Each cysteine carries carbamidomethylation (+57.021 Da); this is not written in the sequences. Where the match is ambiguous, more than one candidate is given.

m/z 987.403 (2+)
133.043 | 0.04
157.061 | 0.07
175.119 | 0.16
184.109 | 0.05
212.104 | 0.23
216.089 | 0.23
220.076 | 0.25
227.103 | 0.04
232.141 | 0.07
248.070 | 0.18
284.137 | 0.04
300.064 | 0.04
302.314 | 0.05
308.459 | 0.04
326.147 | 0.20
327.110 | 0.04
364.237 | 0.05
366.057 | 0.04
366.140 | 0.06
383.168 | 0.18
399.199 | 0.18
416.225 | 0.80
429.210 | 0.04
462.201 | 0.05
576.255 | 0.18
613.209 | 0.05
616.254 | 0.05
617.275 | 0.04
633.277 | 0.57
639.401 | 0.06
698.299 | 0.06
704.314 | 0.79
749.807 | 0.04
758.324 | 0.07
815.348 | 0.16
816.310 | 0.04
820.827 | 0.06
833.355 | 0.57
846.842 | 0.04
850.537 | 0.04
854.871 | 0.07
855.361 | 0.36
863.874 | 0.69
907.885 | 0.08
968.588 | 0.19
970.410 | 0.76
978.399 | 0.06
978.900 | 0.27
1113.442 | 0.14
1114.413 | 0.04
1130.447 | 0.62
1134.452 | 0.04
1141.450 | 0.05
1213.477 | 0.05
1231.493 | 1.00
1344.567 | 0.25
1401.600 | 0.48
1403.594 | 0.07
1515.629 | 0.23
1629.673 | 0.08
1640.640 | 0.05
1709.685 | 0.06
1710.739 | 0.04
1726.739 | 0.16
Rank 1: CSPNNGLTCHEAGCPSGR
Conf.: 0.99
Molecular formula: C75H120N28O29S3
Theoretical neutral mass: 1972.7938 Da
Cleavages seen: 15 of 17
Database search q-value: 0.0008
Protein match: Mucin-2 (Fcgbpl1, E9PVG8)
Location: 2376-2393
Organism: Mus musculus
Measured neutral mass: 1972.791 Da
Termini: one end was not made by the enzyme
Residues the ladder does not order: C1-S2, P15-S16
Marked peaks:
175.119	y1
232.141	y2
416.225	y4
576.255	y5
633.277	y6
704.314	y7
833.355	y8
970.410	y9
1130.447	y10
1231.493	y11
616.254	y11^2+
1344.567	y12
1401.600	y13
1515.629	y14
758.324	y14^2+
1629.673	y15
815.348	y15^2+
1726.739	y16
863.874	y16^2+
248.070	b2
1141.450	b10
399.199	y4-NH3
1213.477	y11-H2O
749.807	y14-NH3^2+
854.871	y16-H2O^2+
855.361	y16-NH3^2+
327.110	b3-H2O
613.209	b6-NH3
133.043	a1
220.076	a2
978.399	precursor-H2O^2+
978.900	precursor-NH3^2+
184.109	int PN-CO
212.104	int PN
326.147	int PNN
383.168	int PNNG

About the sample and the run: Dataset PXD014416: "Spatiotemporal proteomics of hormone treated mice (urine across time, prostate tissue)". The sample analysed here came from Mus musculus. Recorded for this sample: material: prostate; treatment: untreated; time: 8 weeks. Peptides were generated by digestion with trypsin. Setup: Q Exactive, HCD.